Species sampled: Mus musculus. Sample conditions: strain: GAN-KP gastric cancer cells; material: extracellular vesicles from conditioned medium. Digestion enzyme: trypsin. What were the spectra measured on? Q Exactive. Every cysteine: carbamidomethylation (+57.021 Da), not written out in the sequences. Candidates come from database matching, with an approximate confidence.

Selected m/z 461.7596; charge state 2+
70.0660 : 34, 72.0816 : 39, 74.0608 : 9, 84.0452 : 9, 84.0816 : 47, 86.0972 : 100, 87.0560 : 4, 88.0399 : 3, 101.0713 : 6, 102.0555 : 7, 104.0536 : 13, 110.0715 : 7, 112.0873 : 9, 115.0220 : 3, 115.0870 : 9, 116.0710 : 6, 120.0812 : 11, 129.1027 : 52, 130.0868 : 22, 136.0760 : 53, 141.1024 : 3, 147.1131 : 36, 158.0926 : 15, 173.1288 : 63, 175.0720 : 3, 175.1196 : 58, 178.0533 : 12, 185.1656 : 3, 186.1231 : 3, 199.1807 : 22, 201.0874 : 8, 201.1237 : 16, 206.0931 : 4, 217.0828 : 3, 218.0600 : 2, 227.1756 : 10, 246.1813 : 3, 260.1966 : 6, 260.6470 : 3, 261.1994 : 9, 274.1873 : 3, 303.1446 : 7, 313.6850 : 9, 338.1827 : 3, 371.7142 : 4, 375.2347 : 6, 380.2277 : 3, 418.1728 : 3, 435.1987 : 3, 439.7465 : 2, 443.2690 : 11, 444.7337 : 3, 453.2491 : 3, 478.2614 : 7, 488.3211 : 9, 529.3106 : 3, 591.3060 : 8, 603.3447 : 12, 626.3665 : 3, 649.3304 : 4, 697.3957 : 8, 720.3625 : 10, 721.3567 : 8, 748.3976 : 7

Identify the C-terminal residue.
R (arginine).

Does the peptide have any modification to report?
No.

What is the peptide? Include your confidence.
YRDLTVR
How sure: 0.99

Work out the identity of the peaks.
175.1196 -> y(1), 274.1873 -> y(2), 375.2347 -> y(3), 488.3211 -> y(4), 603.3447 -> y(5), 380.2277 -> y(6)++, 435.1987 -> b(3), 649.3304 -> b(5), 748.3976 -> b(6), 158.0926 -> y(1)-NH3, 371.7142 -> y(6)-NH3++, 303.1446 -> b(2)-NH3, 418.1728 -> b(3)-NH3, 453.2491 -> precursor-NH3++, 72.0816 -> imm(V), 74.0608 -> imm(T), 86.0972 -> imm(L/I), 88.0399 -> imm(D), 112.0873 -> imm(R-NH3), 136.0760 -> imm(Y)

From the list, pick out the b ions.
b3, b5 and b6.

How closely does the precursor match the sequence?
The calculated value is m/z 461.7589, and the resulting error is +1.6 ppm.

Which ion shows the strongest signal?
The ion imm(L/I) accounts for m/z 86.0972: the immonium ion of leucine or isoleucine.

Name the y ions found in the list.
y1, y2, y3, y4, y5 and y6.